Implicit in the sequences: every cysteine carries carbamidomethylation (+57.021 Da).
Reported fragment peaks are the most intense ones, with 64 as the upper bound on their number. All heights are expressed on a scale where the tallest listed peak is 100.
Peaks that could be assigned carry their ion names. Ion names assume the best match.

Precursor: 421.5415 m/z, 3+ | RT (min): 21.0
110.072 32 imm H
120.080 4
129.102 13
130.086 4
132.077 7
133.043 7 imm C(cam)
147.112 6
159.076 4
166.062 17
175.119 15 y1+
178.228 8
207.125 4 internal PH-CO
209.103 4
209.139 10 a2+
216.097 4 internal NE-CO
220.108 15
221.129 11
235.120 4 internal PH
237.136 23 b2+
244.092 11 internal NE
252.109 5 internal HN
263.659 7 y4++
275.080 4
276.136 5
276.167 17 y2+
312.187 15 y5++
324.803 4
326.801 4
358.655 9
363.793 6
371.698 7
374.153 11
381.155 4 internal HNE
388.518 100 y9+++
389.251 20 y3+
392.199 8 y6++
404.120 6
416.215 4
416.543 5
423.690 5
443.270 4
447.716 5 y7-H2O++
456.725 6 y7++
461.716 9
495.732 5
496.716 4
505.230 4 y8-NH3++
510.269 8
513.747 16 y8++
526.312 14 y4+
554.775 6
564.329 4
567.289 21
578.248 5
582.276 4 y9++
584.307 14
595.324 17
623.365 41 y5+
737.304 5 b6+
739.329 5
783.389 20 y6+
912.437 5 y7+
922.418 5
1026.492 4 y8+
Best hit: VHNECPHITR - almost certain, 99%
Modified residues: only the fixed ones
Chemical formula: C52H83N19O16S
Calculated monoisotopic mass: 1261.5986 Da
Explained intensity: 61%
Bond coverage: 9 of 9
Neutral mass: 1261.603 Da
Residues the ladder does not order: none

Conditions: The proteins underwent trypsin digestion. Run on Orbitrap Fusion Lumos, fragmented with HCD.